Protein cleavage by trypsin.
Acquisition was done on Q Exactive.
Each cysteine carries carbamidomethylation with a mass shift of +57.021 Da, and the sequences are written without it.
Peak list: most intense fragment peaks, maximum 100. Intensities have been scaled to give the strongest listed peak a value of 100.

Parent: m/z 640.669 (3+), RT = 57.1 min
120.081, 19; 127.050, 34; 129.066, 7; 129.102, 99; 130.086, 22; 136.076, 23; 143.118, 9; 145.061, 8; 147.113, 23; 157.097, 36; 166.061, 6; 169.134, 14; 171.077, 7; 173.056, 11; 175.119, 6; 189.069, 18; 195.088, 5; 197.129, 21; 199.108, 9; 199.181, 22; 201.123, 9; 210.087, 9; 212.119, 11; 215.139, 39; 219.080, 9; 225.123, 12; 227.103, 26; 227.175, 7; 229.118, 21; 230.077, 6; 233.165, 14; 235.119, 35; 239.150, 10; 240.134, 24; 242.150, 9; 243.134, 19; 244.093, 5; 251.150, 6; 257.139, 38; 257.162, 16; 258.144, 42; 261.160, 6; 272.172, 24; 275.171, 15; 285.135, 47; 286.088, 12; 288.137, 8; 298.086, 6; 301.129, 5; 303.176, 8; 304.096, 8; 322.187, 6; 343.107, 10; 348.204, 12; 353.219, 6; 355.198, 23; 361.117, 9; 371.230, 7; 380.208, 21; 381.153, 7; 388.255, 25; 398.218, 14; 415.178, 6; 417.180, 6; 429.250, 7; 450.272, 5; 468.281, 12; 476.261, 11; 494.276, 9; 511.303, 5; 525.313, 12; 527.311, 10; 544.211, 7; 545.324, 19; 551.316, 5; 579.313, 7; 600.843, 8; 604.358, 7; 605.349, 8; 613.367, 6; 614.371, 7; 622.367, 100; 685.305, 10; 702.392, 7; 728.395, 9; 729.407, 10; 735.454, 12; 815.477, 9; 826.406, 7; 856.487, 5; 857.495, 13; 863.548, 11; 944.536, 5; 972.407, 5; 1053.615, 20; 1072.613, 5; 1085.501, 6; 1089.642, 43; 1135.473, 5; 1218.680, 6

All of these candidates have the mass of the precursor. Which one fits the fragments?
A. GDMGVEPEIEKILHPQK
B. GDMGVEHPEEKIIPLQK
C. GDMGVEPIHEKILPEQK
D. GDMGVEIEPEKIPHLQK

Select D (GDMGVEIEPEKIPHLQK). Matches among the b and y ions: 8 for A, 6 for B, 5 for C and 13 for D.

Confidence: 99%
Explained peaks:
- y1-H2O, 129.102
- y1-NH3, 130.086
- a2, 145.061
- y1, 147.113
- b2, 173.056
- y2-H2O, 257.162
- y2-NH3, 258.144
- y2, 275.171
- b3-H2O, 286.088
- int(MGV), 288.137
- y5-NH3++, 303.176
- b3, 304.096
- b4-H2O, 343.107
- int(IPH), 348.204
- int(PEK), 355.198
- b4, 361.117
- y3-NH3, 371.230
- y3, 388.255
- int(MGVE), 417.180
- int(PEKI), 468.281
- int(PHLQ), 476.261
- y4, 525.313
- y9++, 545.324
- y10-H2O++, 600.843
- y5, 622.367
- int(PEKIPH), 702.392
- y6, 735.454
- y7, 863.548
- y9-NH3, 1072.613
- y9, 1089.642
- y10, 1218.680